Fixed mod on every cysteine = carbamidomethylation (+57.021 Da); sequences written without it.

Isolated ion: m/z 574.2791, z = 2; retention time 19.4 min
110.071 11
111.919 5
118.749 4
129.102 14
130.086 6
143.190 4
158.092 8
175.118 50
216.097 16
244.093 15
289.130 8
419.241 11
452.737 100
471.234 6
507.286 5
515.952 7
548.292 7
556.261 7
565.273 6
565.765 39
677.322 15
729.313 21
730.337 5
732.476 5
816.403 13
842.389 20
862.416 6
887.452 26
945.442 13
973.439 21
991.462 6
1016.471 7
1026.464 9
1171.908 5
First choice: NEAREELMR
Est. probability: 99%
Mass error: -1.3 ppm; Matched intensity: 80%; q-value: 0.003; Measured neutral mass: 1146.544 Da
Fragment annotation: 175.118 is y1 +R | 419.241 is y3 +LM | 548.292 is y4 +E | 677.322 is y5 +E | 452.737 is y7^2+ +AR | 244.093 is b2 +NE | 471.234 is b4 +AR | 729.313 is b6 +EE | 842.389 is b7 +L | 973.439 is b8 +M | 158.092 is y1-NH3 | 289.130 is y2-NH3 | 816.403 is y6-NH3 | 887.452 is y7-NH3 | 1016.471 is y8-NH3 | 216.097 is a2 | 945.442 is a8 | 565.273 is p-H2O^2+ | 565.765 is p-NH3^2+

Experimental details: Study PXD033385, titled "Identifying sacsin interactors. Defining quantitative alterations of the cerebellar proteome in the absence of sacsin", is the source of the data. Organisms in this study: Homo sapiens and Mus musculus. Experimental condition: strain: C57BL/6; material: cerebellum; genotype: Sacs knockout; extract: whole tissue lysate (8 M urea); method: Orbitrap Exploris 480. Proteolysis: trypsin. Method used for fragmentation: HCD.